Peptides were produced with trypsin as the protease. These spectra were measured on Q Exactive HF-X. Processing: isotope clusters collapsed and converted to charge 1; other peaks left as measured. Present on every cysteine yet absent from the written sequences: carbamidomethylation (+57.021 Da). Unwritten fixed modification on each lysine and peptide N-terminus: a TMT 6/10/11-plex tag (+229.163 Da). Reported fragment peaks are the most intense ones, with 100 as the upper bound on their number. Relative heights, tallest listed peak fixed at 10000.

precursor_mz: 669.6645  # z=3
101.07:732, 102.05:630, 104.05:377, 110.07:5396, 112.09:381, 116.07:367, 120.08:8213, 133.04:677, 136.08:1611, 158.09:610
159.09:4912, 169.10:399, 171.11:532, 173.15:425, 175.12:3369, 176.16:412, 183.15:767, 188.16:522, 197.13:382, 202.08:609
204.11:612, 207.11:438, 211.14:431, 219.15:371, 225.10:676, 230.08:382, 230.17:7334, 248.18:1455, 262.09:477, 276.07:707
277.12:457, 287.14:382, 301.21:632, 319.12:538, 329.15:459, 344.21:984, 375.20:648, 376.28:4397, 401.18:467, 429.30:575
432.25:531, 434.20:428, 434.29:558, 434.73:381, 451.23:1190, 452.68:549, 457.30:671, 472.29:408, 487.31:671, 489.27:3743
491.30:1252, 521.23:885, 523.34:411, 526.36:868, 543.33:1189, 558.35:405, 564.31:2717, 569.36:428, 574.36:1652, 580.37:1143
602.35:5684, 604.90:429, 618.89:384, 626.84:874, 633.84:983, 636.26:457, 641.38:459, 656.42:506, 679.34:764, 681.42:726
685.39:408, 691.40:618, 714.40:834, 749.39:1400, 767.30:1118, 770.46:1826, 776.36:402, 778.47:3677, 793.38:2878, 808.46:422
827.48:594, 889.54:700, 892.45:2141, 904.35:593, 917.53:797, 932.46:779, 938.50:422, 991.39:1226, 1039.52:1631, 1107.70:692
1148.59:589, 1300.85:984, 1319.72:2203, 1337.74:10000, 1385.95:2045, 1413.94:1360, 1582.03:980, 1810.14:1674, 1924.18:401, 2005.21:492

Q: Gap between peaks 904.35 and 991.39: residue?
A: Peak-to-peak difference 87.04; matches serine (S), residue mass 87.03.

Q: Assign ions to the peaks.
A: 175.12 -> y1+, 521.23 -> y3+, 636.26 -> y4+, 767.30 -> y5+, 904.35 -> y6+, 452.68 -> y6++, 991.39 -> y7+, 472.29 -> b2+, 543.33 -> b3+, 656.42 -> b4+, 770.46 -> b6+, 917.53 -> b7+, 158.09 -> y1-NH3+, 889.54 -> a7+, 102.05 -> imm. E, 104.05 -> imm. M, 110.07 -> imm. H, 112.09 -> imm. R-NH3, 120.08 -> imm. F, 133.04 -> imm. C(cam), 159.09 -> imm. W, 230.17 -> whole tag

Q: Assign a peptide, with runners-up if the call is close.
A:
* IEALGGFVSHMDCWR (99%)

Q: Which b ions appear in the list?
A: b2, b3, b4, b6 and b7.

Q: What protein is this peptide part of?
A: Protein phosphatase 1F (PPM1F, P49593), residues 303 to 317.

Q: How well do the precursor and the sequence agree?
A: Compared with the calculated m/z (669.6641), the error amounts to +0.6 ppm.